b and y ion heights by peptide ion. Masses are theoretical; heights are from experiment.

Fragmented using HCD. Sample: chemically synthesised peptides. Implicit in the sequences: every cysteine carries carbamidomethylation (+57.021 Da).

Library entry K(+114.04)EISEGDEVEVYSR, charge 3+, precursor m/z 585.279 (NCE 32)
175.1190 8 y1+
262.1510 13 y2+
351.1768 2 b5++
372.1878 8 b2+
425.2143 37 y3+
437.2010 2 b7++
485.2718 17 b3+
501.7224 3 b8++
524.2827 47 y4+
572.3038 5 b4+
653.3253 100 y5+
701.3464 7 b5+
752.3937 24 y6+
758.3679 7 b6+
873.3948 19 b7+
881.4363 4 y7+
1002.4374 36 b8+
1053.4847 2 y9+
1101.5059 4 b9+
1230.5485 4 b10+

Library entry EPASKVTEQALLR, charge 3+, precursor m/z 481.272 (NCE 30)
175.1190 48 y1+
201.1472 4 y3++
227.1026 15 b2+
288.2030 39 y2+
401.2871 68 y3+
472.3242 100 y4+
529.3218 7 y9++
572.8379 16 y10++
600.3828 64 y5+
608.3564 18 y11++
729.4254 6 y6+
830.4730 29 y7+
929.5414 15 y8+

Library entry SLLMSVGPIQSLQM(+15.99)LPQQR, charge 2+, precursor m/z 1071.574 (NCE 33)
175.1190 10 y1+
201.1234 28 b2+
303.1775 7 y2+
314.2074 44 b3+
431.2361 4 y3+
445.2479 6 b4+
528.2889 100 y4+
532.2800 6 b5+
622.8244 2 y10++
641.3729 20 y5+
688.3698 3 b7+
727.8928 4 y12++
756.4036 7 y13++
788.4083 14 y6+
805.9378 2 y14++
916.4669 18 y7+
1029.5510 10 y8+
1116.5830 24 y9+
1244.6416 15 y10+
1357.7256 2 y11+
1454.7784 20 y12+
1511.7999 31 y13+
1610.8683 4 y14+
1697.9003 3 y15+

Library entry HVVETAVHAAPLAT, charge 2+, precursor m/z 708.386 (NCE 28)
120.0655 2 y1+
191.1026 4 y2+
237.1346 100 b2+
304.1867 2 y3+
336.2030 14 b3+
401.2395 75 y4+
437.2325 21 b8++
465.2456 7 b4+
472.2766 13 y5+
472.7511 33 b9++
508.2696 84 b10++
543.3137 2 y6+
556.7960 17 b11++
566.2933 3 b5+
613.3380 47 b12++
637.3304 11 b6+
639.8563 2 y13++
648.8566 49 b13++
680.3726 12 y7+
736.3988 17 b7+
850.4781 2 y9+
873.4577 8 b8+
944.4948 15 b9+
951.5258 4 y10+
1015.5320 46 b10+
1080.5684 7 y11+
1179.6368 35 y12+
1225.6688 2 b12+
1278.7052 6 y13+

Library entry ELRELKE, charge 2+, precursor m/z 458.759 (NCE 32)
148.0604 70 y1+
243.1339 4 b2+
276.1554 28 y2+
385.2320 19 b6++
389.2395 6 y3+
394.2372 36 y6++
399.2350 29 b3+
528.2776 81 b4+
641.3617 100 b5+
674.3832 15 y5+
769.4567 62 b6+
787.4672 17 y6+

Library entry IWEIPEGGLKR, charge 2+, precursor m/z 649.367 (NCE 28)
175.1190 3 y1+
300.1707 36 b2+
378.7218 5 y7++
429.2133 63 b3+
435.2638 5 y8++
499.7851 3 y9++
530.3409 4 y5+
542.2973 7 b4+
592.8248 14 y10++
659.3835 2 y6+
756.4363 100 y7+
869.5203 15 y8+
998.5629 29 y9+
1184.6422 2 y10+

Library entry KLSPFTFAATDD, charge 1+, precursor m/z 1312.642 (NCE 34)
242.1863 20 b2+
249.0717 8 y2+
329.2183 52 b3+
350.1194 17 y3+
421.1565 11 y4+
426.2711 10 b4+
492.1936 9 y5+
573.3395 50 b5+
639.2620 13 y6+
674.3872 57 b6+
740.3098 7 y7+
821.4556 90 b7+
892.4927 100 b8+
963.5298 99 b9+
984.4309 56 y9+
1064.5775 26 b10+
1071.4629 15 y10+
1179.6045 48 b11+

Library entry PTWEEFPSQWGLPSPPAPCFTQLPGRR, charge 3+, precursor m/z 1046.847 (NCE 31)
175.1190 11 y1+
199.1077 29 b2+
243.1508 3 y4++
299.6928 1 y5++
363.7221 1 y6++
385.1870 11 b3+
414.2459 5 y7++
485.2943 9 y4+
487.7802 1 y8++
514.2296 23 b4+
598.3784 1 y5+
616.3218 27 y10++
643.2722 32 b5+
651.8404 3 y11++
700.3668 6 y12++
748.8932 30 y13++
790.3406 22 b6+
840.9355 60 y15++
887.3934 3 b7+
897.4776 7 y16++
925.9883 22 y17++
1019.0280 17 y18++
1083.0573 3 y19++
1102.4840 2 b9+
1126.5732 9 y20++
1175.0997 100 y21++
1248.6339 30 y22++
1313.1552 18 y23++
1377.6765 13 y24++
1458.6688 1 b12+
1470.7162 14 y25++
1521.2400 5 y26++

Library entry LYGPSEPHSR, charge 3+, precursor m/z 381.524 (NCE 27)
175.1190 4 y1+
200.1086 2 y3++
248.6350 13 y4++
262.1510 7 y2+
277.1547 9 b2+
313.1562 1 y5++
334.1761 2 b3+
356.6723 4 y6++
399.2099 7 y3+
405.1987 54 y7++
433.7094 60 y8++
496.2627 100 y4+
515.2410 7 y9++
625.3052 16 y5+
712.3373 41 y6+
809.3900 6 y7+
866.4115 5 y8+